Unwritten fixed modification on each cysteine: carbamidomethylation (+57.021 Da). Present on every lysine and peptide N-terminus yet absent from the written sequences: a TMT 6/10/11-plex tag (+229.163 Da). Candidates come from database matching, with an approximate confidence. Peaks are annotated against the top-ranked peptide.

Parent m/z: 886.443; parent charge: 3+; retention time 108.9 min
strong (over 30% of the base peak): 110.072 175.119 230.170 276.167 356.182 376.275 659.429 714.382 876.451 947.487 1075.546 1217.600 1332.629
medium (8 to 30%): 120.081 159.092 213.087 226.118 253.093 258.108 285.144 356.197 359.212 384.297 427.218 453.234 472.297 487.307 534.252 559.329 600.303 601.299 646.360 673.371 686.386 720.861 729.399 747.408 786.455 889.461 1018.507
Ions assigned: 110.072 is immonium H; 175.119 is y1; 230.170 is cleaved tag; 253.093 is internal HD; 258.108 is internal QE; 276.167 is y2; 359.212 is b1; 472.297 is b2; 534.252 is y4; 559.329 is b3; 600.303 is y10-H2O^2+; 646.360 is b4; 720.861 is b11^2+; 729.399 is b5-H2O; 747.408 is b5; 876.451 is b6; 889.461 is y7; 947.487 is b7; 1018.507 is y8; 1075.546 is b8; 1217.600 is y10; 1332.629 is y11
Ranked matches:
  ELSSTEAQLHDAQELLQ[Deamidated]EETR (confidence 95%)
Modifications: deamidation on Q17 | Intensity explained: 61% | Cleavages seen: 15 of 20 | Species: Homo sapiens | Order not shown by the fragments: L9-H10, A12-Q13, L15-Q17

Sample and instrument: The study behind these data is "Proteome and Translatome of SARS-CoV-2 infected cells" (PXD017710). The material is from Homo sapiens. The sample: run type: fraction series; material: cells; fraction: 1. Digestion of the proteins employed trypsin. Instrument: Q Exactive HF, HCD.